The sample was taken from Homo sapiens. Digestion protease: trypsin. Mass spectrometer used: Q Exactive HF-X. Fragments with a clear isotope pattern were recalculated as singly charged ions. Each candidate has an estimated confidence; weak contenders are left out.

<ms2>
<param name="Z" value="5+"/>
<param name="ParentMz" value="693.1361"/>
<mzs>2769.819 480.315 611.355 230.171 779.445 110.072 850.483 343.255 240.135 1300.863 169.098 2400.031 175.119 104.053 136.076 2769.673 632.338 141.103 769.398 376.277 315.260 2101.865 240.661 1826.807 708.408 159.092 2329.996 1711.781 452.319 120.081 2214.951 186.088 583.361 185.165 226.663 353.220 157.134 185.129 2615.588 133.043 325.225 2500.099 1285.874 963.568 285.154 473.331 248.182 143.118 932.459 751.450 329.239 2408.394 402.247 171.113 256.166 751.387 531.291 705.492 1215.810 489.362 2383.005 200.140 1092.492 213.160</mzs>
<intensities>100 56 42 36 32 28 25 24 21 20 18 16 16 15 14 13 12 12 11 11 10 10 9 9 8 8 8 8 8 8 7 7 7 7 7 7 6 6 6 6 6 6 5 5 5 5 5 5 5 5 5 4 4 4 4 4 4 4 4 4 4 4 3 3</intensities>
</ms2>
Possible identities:
#1 [TMT6plex]-IHMPAALVANLC[Carbamidomethyl]DDRYNWC[Carbamidomethyl]YHTEVQR: 0.99
Modifications: a TMT 6/10/11-plex tag on the N-terminus, carbamidomethylation on C12 and carbamidomethylation on C19; Molecular formula: C148[13C]4H230N43[15N]O43S3; Mass error: +0.3 ppm; Share of listed intensity explained: 71%; Cleavages seen: 19 of 25; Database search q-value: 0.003; Protein: Choline dehydrogenase, mitochondrial (CHDH, Q8NE62); Position in protein: 88-113; Stretches of unproven order: A9-N10, C12-D13, R15-W18, V24-Q25
Annotation: 175.119 [y1]; 402.247 [y3]; 531.291 [y4]; 632.338 [y5]; 769.398 [y6]; 932.459 [y7]; 1092.492 [y8]; 1711.781 [y12]; 1826.807 [y13]; 2101.865 [y15]; 2214.951 [y16]; 2400.031 [y18]; 343.255 [b1]; 480.315 [b2]; 240.661 [b2^2+]; 611.355 [b3]; 708.408 [b4]; 779.445 [b5]; 850.483 [b6]; 963.568 [b7]; 751.387 [y6-H2O]; 2383.005 [y18-NH3]; 315.260 [a1]; 452.319 [a2]; 583.361 [a3]; 751.450 [a5]; 141.103 [internal PA-CO]; 143.118 [internal VA-CO]; 157.134 [internal AL-CO]; 169.098 [internal PA]; 171.113 [internal VA]; 185.129 [internal AL]; 185.165 [internal LV-CO]; 186.088 [internal AN]; 213.160 [internal LV]; 240.135 [internal PAA]; 256.166 [internal AAL]; 353.220 [internal PAAL]; 104.053 [immonium M]; 110.072 [immonium H]; 133.043 [immonium C(cam)]; 136.076 [immonium Y]; 159.092 [immonium W]; 230.171 [cleaved tag]